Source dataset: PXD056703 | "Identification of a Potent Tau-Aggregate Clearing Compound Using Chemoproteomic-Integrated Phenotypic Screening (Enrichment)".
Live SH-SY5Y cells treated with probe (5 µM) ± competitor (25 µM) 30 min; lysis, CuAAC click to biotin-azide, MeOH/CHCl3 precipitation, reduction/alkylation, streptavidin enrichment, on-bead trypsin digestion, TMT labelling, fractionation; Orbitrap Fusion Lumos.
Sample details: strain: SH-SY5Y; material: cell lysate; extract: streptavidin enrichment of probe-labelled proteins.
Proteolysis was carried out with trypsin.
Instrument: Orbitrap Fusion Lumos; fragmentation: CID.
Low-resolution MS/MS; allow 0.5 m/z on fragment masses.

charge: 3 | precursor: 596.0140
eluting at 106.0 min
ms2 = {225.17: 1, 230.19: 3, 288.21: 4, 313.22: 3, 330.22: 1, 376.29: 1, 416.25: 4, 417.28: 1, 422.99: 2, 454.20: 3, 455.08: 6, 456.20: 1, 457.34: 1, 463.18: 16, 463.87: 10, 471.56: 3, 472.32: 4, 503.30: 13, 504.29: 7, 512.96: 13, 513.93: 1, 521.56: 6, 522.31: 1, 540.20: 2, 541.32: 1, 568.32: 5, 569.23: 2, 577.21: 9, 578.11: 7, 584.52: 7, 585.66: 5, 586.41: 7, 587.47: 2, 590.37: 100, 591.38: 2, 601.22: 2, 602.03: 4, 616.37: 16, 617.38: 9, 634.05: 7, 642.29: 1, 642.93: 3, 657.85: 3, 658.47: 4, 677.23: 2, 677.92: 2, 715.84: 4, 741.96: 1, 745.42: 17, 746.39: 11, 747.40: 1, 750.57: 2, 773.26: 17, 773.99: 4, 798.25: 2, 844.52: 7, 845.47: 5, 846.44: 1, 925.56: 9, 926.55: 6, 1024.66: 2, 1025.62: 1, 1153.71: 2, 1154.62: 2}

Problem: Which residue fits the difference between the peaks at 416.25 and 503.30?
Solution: Gap: 87.05 | Match: serine (S) | Residue mass: 87.03

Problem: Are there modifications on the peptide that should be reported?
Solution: Yes. Present: a TMT 6/10/11-plex tag on K6.

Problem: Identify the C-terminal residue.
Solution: Arginine, symbol R.

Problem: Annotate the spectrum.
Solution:
  288.21 y2
  416.25 y3
  417.28 y3 M+1
  454.20 b4-H2O
  463.18 b6-H2O++ or b6-NH3++
  503.30 y4
  521.56 b7++
  568.32 b5-NH3
  569.23 b5-NH3 M+1
  577.21 b8-H2O++ or b8-NH3++
  590.37 precursor-H2O+++
  616.37 y5
  657.85 y9++
  745.42 y6
  773.26 y11++
  844.52 y7
  925.56 b6-NH3
  926.55 b6-NH3 M+1

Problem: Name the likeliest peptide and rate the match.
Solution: QLDDLK(tmt)VELSQLR, near certain, 99%

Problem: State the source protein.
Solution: Large ribosomal subunit protein uL29 (RPL35, P42766), residues 20 to 32.

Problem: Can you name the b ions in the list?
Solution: b7.

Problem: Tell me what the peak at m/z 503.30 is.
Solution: m/z 503.30 is assigned as y4, that is, the last 4 residues (SQLR), charge 1+.